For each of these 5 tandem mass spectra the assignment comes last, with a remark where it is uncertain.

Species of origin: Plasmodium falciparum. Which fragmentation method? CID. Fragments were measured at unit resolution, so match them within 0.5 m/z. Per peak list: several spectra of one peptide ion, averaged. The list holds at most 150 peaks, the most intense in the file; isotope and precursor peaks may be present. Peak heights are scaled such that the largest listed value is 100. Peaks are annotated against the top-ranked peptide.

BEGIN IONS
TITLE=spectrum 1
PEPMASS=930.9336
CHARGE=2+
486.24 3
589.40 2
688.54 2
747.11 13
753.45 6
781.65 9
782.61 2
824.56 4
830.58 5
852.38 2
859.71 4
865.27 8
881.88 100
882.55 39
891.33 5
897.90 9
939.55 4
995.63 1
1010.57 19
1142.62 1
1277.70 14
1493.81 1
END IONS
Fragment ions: 881.88 = parent-H3PO4^2+; 1010.57 = y9; 1277.70 = y12; 747.11 = y14^2+; 781.65 = y15-H3PO4^2+; 753.45 = b8-H3PO4; 830.58 = y15^2+; 939.55 = y8; 824.56 = b9-H3PO4; 486.24 = b5-H3PO4; 688.54 = y6; 589.40 = y5
First choice: SNS[Phospho]TNPAVANHVNNLTK (70%); or SNST[Phospho]NPAVANHVNNLTK (10%); or S[Phospho]NSTNPAVANHVNNLTK (10%)
The doubt is over which residue is modified.

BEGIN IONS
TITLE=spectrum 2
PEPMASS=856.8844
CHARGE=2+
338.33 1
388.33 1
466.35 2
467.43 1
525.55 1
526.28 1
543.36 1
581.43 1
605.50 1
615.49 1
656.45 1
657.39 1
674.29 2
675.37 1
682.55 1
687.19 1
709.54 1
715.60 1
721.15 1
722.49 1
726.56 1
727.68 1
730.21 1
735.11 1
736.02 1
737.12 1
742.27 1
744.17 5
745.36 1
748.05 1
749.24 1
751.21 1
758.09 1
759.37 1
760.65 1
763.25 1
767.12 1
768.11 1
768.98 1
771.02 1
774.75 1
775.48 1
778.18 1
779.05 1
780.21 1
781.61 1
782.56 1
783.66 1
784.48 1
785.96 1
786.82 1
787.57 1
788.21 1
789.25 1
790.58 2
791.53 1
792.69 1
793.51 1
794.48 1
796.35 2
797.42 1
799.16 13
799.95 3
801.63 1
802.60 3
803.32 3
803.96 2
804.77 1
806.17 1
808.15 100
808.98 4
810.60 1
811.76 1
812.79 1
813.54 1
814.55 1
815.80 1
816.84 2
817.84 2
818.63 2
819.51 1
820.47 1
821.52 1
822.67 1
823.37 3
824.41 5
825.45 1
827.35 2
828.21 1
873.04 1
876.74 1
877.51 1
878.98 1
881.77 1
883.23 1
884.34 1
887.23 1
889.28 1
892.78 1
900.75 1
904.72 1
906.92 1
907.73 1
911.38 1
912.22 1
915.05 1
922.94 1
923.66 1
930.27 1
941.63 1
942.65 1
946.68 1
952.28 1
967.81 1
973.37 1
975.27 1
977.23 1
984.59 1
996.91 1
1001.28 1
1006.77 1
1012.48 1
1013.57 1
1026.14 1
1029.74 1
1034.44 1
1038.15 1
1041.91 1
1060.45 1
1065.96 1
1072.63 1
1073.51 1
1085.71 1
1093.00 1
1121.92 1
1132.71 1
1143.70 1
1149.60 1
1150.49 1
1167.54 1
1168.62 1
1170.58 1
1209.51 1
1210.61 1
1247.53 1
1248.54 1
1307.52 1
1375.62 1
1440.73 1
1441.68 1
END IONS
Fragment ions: 808.15 = parent-H3PO4^2+; 802.60 = b6
First choice: KNYHMKS[Phospho]YDKYR (85%); or KNYHMKSY[Phospho]DKYR (15%)
The doubt is over which residue is modified.
Matched intensity: 49%
Order not shown by the fragments: K1-K6, S7-R12

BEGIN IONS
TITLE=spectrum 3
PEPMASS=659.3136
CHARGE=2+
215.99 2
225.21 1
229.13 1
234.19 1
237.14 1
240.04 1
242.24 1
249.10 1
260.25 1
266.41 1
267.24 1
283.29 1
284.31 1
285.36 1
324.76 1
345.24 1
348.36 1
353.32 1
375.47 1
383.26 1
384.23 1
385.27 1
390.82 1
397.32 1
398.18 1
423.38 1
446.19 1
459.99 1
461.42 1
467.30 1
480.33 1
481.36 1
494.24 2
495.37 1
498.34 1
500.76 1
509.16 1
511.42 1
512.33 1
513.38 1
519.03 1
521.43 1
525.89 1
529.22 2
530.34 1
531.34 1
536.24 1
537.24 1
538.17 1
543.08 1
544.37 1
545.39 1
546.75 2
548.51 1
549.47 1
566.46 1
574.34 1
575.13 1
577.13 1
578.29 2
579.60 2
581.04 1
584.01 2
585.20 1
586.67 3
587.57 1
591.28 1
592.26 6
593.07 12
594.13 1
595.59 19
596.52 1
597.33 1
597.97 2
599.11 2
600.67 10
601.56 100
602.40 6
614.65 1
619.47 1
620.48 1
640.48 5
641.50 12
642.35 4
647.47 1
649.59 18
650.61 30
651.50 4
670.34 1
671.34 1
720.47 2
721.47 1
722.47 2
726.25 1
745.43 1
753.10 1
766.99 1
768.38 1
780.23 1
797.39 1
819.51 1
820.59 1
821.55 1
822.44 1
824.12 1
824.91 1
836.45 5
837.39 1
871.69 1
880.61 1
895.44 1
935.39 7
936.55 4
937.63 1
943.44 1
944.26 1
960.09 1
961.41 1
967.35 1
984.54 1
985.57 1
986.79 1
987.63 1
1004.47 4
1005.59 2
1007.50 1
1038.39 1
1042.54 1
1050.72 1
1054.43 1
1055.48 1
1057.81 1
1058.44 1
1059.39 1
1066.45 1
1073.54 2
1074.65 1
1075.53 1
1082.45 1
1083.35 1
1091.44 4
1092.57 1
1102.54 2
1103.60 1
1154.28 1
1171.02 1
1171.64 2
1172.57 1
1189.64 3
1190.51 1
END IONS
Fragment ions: 650.61 = parent-H2O^2+; 595.59 = y10^2+; 935.39 = y8; 836.45 = y7; 1004.47 = y9-H3PO4; 1091.44 = y10-H3PO4; 936.55 = y8 isotope; 1189.64 = y10; 1073.54 = b10-H3PO4; 578.29 = b5-H2O; 494.24 = y4; 1102.54 = y9; 1005.59 = y9-H3PO4 isotope; 1092.57 = y10-H3PO4 isotope; 837.39 = y7 isotope; 1074.65 = b10-H3PO4 isotope; 1190.51 = y10 isotope; 495.37 = y4 isotope; 1103.60 = y9 isotope
First choice: KSS[Phospho]VNNNAYIK (95%)
Matched intensity: 25%
Order not shown by the fragments: A8-K11

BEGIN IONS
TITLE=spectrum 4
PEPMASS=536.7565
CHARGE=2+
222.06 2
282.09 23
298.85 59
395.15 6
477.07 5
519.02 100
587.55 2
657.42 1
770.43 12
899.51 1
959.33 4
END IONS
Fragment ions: 770.43 = b6; 959.33 = y7
First choice: IYYQSDQR (90%)
Matched intensity: 8%
Order not shown by the fragments: Y2-D6, Q7-R8

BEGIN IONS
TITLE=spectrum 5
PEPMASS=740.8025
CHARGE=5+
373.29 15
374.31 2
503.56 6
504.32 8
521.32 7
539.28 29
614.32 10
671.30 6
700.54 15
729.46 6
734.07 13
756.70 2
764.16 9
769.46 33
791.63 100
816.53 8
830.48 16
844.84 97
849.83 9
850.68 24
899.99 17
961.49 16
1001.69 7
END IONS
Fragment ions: 769.46 = y20^3+; 539.28 = b6; 850.68 = y14^2+; 961.49 = y8; 373.29 = y3; 614.32 = y5; 849.83 = y22^3+; 521.32 = b6-H2O; 374.31 = y3 isotope
First choice: GMHGGVPGGKQFIENGSEFAQKLLKKFSLLKPWA (60%)